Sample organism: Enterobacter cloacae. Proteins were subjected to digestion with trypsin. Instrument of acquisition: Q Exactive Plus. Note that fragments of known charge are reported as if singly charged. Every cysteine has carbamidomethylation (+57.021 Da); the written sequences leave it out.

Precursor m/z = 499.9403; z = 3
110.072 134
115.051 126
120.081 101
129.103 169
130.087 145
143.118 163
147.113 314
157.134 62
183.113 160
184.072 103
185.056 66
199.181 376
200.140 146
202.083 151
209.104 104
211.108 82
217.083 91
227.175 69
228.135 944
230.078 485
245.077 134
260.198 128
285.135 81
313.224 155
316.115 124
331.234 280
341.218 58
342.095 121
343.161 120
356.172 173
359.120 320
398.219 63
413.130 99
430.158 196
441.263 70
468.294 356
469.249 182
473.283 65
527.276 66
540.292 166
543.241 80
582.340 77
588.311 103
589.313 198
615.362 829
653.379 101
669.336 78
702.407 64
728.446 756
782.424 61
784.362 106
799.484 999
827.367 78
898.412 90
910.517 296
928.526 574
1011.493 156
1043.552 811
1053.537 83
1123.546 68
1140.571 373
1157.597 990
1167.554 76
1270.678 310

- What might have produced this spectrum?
  GGLINDEALFHALK
Chance of being right: 99%

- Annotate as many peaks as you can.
  799.484  y7
1157.597  y10
228.135  b3
615.362  y5
1043.552  y9
728.446  y6
928.526  y8
230.078  internal ND
199.181  internal LI-CO
1140.571  y10-NH3
468.294  y4
359.120  internal NDE
147.113  y1
1270.678  y11
910.517  y8-H2O
331.234  y3
430.158  internal NDEA
356.172  internal FHA
129.103  y1-H2O
313.224  y3-H2O
202.083  internal ND-CO
200.140  a3
130.087  y1-NH3
110.072  H immonium
245.077  internal DE
260.198  y2
115.051  b2
316.115  internal DEA
343.161  internal IND
209.104  internal HA
120.081  F immonium
217.083  internal DE-CO
285.135  internal FH
227.175  internal LI
398.219  internal LFH
341.218  b4

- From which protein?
  Hydroxyacid dehydrogenase (HWQ14_06310, A0A7H8UBS4), residues 234 to 247.

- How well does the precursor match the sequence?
  The deviation from the calculated m/z of 499.9402 is +0.2 ppm.

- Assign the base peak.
  For m/z 799.484, the assignment is y7: the last 7 residues (ALFHALK), charge 1+.

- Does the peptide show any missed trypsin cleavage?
  It has none.